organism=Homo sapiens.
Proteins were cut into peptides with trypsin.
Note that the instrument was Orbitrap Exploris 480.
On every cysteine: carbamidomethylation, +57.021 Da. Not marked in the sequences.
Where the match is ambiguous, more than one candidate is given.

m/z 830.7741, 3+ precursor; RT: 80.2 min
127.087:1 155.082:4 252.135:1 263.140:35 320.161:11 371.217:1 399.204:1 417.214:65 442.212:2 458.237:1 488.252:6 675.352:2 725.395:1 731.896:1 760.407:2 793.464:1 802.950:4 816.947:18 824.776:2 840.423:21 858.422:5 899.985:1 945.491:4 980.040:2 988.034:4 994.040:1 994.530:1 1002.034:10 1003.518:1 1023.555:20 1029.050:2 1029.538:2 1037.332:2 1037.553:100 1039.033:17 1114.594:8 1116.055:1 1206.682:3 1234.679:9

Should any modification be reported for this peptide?
The answer is no.

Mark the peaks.
  263.140 y2
  320.161 y3
  417.214 y4
  488.252 y5
  858.422 y8
  458.237 b4
  725.395 b7
  840.423 b8
  675.352 b13 2+
  731.896 b14 2+
  760.407 b15 2+
  816.947 b16 2+
  945.491 b18 2+
  1002.034 b19 2+
  1037.553 b20 2+
  1114.594 b22 2+
  399.204 y4-H2O
  127.087 internal-PG-CO
  155.082 internal-PG
  252.135 internal-PGP
  442.212 internal-PCLA

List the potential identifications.
1. DVSRPAVDPAANRLGLPCLAPGPF: confident, 99%

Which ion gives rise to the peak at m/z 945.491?
m/z 945.491, ion b18 2+, the first 18 residues (DVSRPAVDPAANRLGLPC), charge 2+.

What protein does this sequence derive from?
Neuropeptide W (NPW, Q8N729), residues 142 to 165.

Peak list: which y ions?
y2, y3, y4, y5 and y8.